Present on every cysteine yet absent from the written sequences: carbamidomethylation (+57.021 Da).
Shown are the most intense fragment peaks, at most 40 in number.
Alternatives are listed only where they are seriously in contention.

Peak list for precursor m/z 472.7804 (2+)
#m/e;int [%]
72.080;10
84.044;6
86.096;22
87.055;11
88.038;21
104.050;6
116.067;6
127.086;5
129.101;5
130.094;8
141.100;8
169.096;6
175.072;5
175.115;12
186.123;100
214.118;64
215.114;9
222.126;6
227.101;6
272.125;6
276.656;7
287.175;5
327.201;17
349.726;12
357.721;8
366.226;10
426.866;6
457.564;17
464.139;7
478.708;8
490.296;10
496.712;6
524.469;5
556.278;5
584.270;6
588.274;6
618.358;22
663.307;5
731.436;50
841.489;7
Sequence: NVIQTLTR 0.90
Formula: C40H73N13O13
Theoretical neutral mass: 943.5451 Da
Share of listed intensity explained: 59%
Bond coverage: 3 of 7
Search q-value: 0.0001
Source protein: Histidine kinase (kinA6, I3R9Y4)
Protein's organism: Haloferax mediterranei
Neutral mass: 943.546 Da
Peak annotations: immonium V (72.080) | immonium Q-NH3 (84.044) | immonium L/I (86.096) | a1 (87.055) | a2 (186.123) | b2 (214.118) | b3 (327.201) | y6++ (366.226) | y4 (490.296) | y5 (618.358) | y6 (731.436)

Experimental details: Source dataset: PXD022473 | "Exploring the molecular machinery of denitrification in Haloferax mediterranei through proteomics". Source species: Haloferax mediterranei ATCC 33500. Recorded for this sample: strain: R-4 (ATCC 33500); material: membrane fraction (detergent micelles); genotype: wild type; treatment: anaerobic with 50 mM nitrate (denitrifying); time: 6 days anaerobic incubation; medium: 20% salt water with 0.5% yeast extract; extract: Triton X-100 solubilised membrane proteins; method: reversed-phase peptide LC, positive ESI QTOF, Auto MS/MS. The protease used was trypsin. Fragment ions were generated by CID.